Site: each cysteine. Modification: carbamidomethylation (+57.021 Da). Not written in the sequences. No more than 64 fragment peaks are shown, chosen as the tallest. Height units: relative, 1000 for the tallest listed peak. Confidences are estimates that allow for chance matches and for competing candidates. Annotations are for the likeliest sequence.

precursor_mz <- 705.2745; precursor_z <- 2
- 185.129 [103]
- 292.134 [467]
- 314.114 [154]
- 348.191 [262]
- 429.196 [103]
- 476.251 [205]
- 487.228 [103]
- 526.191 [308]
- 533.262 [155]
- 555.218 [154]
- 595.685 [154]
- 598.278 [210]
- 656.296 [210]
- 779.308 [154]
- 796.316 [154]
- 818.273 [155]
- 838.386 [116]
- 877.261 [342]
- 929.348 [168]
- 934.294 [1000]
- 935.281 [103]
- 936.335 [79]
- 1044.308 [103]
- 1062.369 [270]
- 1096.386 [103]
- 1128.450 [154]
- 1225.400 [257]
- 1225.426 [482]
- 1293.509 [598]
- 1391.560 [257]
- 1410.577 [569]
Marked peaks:
314.114 → y2 +KS[Phospho]
526.191 → y4 +PD
877.261 → y7 +PSS[Phospho]
934.294 → y8 +G
1062.369 → y9 +Q
1225.426 → y10 +Y
185.129 → b2 +AI
348.191 → b3 +Y
476.251 → b4 +Q
533.262 → b5 +G
779.308 → y7-H3PO4
656.296 → parent-H3PO4++
Peptide call: AIYQGPSS[Phospho]PDKS[Phospho]
Reliability: moderate, 80%
Runners-up: AIYQGPS[Phospho]SPDKS[Phospho] [very low, 15%]
These differ only in where the modification sits.
Source protein: Catechol O-methyltransferase (Comt, P22734) | Location: 253-264 | Observed mass: 1408.534 Da

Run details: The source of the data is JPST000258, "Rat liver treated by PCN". The sample originates from Rattus rattus. Experimental condition: material: liver. Proteins were proteolysed with trypsin. The measurements were made on TripleTOF 5600.